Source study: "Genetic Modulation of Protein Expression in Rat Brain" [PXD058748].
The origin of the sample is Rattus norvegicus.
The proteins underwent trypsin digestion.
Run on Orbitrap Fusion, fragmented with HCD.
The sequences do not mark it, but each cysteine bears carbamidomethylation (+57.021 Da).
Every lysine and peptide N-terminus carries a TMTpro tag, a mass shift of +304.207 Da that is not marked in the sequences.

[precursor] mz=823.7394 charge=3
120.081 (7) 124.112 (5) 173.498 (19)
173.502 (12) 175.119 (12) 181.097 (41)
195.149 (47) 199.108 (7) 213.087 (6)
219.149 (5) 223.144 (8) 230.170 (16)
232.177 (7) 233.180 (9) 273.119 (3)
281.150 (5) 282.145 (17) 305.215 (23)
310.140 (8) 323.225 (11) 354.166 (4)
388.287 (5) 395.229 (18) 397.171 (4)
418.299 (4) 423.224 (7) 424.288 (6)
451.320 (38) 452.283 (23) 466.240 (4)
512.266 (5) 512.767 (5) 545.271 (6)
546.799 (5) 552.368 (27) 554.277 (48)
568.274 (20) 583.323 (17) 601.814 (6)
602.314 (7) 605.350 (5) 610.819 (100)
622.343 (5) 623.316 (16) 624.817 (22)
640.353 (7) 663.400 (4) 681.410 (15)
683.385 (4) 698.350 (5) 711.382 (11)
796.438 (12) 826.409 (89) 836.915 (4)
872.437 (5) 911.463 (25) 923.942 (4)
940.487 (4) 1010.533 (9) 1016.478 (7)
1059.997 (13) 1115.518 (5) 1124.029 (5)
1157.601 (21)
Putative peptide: FMQDPM[Oxidation]EIFVDDETK [fairly confident, 90%]
Formula: C97[13C]14H171N19[15N]4O35S2
Calculated mass: 2468.2100 Da
Precursor mass error: -5.5 ppm
Bonds covered: 11 of 14
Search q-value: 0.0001
Source protein: Spliceosome RNA helicase Ddx39b (Ddx39b, Q63413)
Protein positions: 242-256
Residues whose order the peaks leave open: P5-I8
Explained peaks:
120.081 (7) [imm(F)] 124.112 (5) [?] 173.498 (19) [?]
173.502 (12) [?] 175.119 (12) [?] 181.097 (41) [?]
195.149 (47) [?] 199.108 (7) [?] 213.087 (6) [?]
219.149 (5) [?] 223.144 (8) [?] 230.170 (16) [?]
232.177 (7) [?] 233.180 (9) [?] 273.119 (3) [?]
281.150 (5) [?] 282.145 (17) [?] 305.215 (23) [whole tag]
310.140 (8) [?] 323.225 (11) [?] 354.166 (4) [?]
388.287 (5) [?] 395.229 (18) [?] 397.171 (4) [?]
418.299 (4) [?] 423.224 (7) [?] 424.288 (6) [a1]
451.320 (38) [y1] 452.283 (23) [b1] 466.240 (4) [?]
512.266 (5) [?] 512.767 (5) [?] 545.271 (6) [?]
546.799 (5) [?] 552.368 (27) [y2] 554.277 (48) [?]
568.274 (20) [?] 583.323 (17) [b2] 601.814 (6) [?]
602.314 (7) [?] 605.350 (5) [?] 610.819 (100) [?]
622.343 (5) [?] 623.316 (16) [?] 624.817 (22) [?]
640.353 (7) [?] 663.400 (4) [y3-H2O] 681.410 (15) [y3]
683.385 (4) [a3] 698.350 (5) [?] 711.382 (11) [b3]
796.438 (12) [y4] 826.409 (89) [b4] 836.915 (4) [?]
872.437 (5) [?] 911.463 (25) [y5] 923.942 (4) [?]
940.487 (4) [?] 1010.533 (9) [y6] 1016.478 (7) [?]
1059.997 (13) [?] 1115.518 (5) [?] 1124.029 (5) [?]
1157.601 (21) [y7]